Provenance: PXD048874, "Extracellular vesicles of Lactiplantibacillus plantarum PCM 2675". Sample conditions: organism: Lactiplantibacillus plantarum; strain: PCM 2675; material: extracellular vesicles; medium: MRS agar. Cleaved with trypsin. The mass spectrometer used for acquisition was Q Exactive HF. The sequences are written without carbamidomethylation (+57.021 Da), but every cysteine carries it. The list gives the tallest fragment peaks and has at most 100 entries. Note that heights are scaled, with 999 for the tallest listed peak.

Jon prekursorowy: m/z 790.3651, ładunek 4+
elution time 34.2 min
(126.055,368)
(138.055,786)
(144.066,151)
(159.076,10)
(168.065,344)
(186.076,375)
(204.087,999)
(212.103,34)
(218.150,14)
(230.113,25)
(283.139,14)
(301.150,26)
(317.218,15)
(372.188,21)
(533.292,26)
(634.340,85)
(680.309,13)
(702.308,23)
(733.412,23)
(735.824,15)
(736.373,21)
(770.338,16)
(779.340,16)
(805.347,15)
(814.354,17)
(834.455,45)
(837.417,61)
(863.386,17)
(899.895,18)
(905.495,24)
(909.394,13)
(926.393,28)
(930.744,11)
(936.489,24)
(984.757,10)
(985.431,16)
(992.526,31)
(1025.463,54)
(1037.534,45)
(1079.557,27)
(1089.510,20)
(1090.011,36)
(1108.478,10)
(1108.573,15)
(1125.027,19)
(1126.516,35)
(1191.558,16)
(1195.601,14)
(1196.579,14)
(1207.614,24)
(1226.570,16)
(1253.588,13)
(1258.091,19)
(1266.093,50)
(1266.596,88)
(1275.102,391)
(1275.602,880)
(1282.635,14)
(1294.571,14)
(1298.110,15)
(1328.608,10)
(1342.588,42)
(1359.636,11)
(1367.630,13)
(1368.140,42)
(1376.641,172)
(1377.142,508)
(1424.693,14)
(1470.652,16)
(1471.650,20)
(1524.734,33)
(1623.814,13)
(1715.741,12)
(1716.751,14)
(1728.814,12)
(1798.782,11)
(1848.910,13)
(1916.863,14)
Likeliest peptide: ASAAASQDSHVTTDQSSATVTSEVAK with O-linked sugar of composition HexNAc3 (+609.238 Da); the site is not settled - 0.90
Observed mass: 3157.431 Da
Peak assignments: 218.150 (y2 +AK), 317.218 (y3 +V), 533.292 (y5 +SE), 634.340 (y6 +T), 733.412 (y7 +V), 834.455 (y8 +T), 905.495 (y9 +A), 992.526 (y10 +S), 1079.557 (y11 +S), 1207.614 (y12 +Q), 1524.734 (y15 +TTD), 1623.814 (y16 +V), 1089.510 (y21++), 1125.027 (y22++ +A), 159.076 (b2 +AS), 230.113 (b3 +A), 301.150 (b4 +A), 372.188 (b5 +A), 702.308 (b8 +SQD), 926.393 (b10 +SH), 1025.463 (b11 +V), 1126.516 (b12 +T), 1342.588 (b14 +TD), 1470.652 (b15 +Q), 735.824 (b15++), 779.340 (b16++ +S), 1715.741 (b18 +SA), 212.103 (b3-H2O), 283.139 (b4-H2O), 770.338 (b16-H2O++), 814.354 (b17-NH3++), 1798.782 (b19-H2O), 899.895 (b19-H2O++), 1108.478 (b23-NH3++), 138.055 (HexNAc fragment oxonium), 144.066 (HexNAc fragment oxonium), 168.065 (HexNAc-2H2O oxonium), 186.076 (HexNAc-H2O oxonium), 204.087 (HexNAc oxonium), 1275.102 (Y0++), 1376.641 (Y1++), 1090.011 (y21++ M+1), 1275.602 (Y0++ M+1), 1377.142 (Y1++ M+1), 1471.650 (b15 M+1), 1716.751 (b18 M+1)